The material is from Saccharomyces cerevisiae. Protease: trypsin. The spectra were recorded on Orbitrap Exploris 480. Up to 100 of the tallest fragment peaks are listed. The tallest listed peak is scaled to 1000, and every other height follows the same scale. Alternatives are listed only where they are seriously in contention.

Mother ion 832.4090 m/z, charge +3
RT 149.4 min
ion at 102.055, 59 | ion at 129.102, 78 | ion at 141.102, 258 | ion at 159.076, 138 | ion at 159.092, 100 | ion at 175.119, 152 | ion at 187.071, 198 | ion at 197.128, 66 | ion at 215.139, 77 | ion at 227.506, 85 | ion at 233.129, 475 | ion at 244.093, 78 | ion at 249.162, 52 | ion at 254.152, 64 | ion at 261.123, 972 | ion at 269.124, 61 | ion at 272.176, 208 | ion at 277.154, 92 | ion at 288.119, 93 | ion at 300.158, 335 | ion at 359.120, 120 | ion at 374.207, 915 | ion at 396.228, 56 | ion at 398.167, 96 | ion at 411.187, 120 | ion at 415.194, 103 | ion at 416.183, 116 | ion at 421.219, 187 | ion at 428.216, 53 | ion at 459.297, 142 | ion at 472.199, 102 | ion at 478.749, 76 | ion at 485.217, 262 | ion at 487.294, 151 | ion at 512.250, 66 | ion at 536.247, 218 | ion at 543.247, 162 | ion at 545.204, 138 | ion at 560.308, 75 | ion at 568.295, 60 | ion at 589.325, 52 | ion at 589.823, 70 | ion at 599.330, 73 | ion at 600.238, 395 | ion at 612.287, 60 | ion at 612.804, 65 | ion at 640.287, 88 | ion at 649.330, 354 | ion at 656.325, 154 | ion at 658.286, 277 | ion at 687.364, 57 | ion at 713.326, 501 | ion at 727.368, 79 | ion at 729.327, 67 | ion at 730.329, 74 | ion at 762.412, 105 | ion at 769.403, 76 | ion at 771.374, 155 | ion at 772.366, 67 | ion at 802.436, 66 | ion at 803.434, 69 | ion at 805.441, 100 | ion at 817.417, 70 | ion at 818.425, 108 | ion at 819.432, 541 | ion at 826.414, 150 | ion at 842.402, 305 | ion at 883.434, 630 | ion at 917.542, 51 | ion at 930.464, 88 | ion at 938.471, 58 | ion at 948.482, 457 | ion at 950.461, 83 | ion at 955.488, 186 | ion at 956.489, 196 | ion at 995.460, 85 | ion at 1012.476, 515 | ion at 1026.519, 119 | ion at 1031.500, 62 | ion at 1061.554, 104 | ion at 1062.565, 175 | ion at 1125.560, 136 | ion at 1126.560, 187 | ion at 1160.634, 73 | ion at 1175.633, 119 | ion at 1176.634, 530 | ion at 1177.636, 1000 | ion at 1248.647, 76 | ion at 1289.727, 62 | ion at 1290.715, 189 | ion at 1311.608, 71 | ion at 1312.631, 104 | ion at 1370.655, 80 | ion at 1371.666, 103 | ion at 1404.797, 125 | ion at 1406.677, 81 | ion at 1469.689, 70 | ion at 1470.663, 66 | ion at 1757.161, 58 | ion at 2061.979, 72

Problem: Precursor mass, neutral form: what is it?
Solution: (m/z − 1.00728) × 3 = 2494.205 Da.

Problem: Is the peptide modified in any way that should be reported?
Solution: Yes: deamidation on Q13 and oxidation on M21.

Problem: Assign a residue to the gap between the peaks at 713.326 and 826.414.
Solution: Measured gap 113.088 versus residue mass 113.084: a match to leucine or isoleucine (L/I).

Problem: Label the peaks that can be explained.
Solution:
- y(1) +R, 175.119
- y(3) +YM(ox), 485.217
- y(4) +D, 600.238
- y(5) +L, 713.326
- y(6) +L, 826.414
- y(7) +G, 883.434
- y(8) +E, 1012.476
- y(9) +I, 1125.560
- y(11) +GQ(deam), 1311.608
- y(11) 2+, 656.325
- y(13) +GT, 1469.689
- b(3) +LWD, 415.194
- b(4) +Q, 543.247
- b(5) +D, 658.286
- b(6) +I, 771.374
- b(7) +A, 842.402
- b(8) +I, 955.488
- b(9) +A, 1026.519
- b(13), 1370.655
- y(3)-CH4SO, 421.219
- y(4)-CH4SO, 536.247
- y(5)-CH4SO, 649.330
- y(6)-CH4SO, 762.412
- y(7)-CH4SO, 819.432
- y(8)-CH4SO, 948.482
- y(8)-NH3, 995.460
- b(8)-NH3, 938.471
- a(2), 272.176
- internal TGQ(deam), 288.119
- internal DQD, 359.120
- internal QDIA, 428.216
- Imm-E, 102.055
- Imm-W, 159.092
- b(8) iso1, 956.489
- y(9) iso1, 1126.560
- b(13) iso1, 1371.666

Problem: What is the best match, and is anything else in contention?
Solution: LWDQDIAIAGTGQ(deam)IEGLLDYM(ox)R
Est. probability: 95%
Alternatives: none close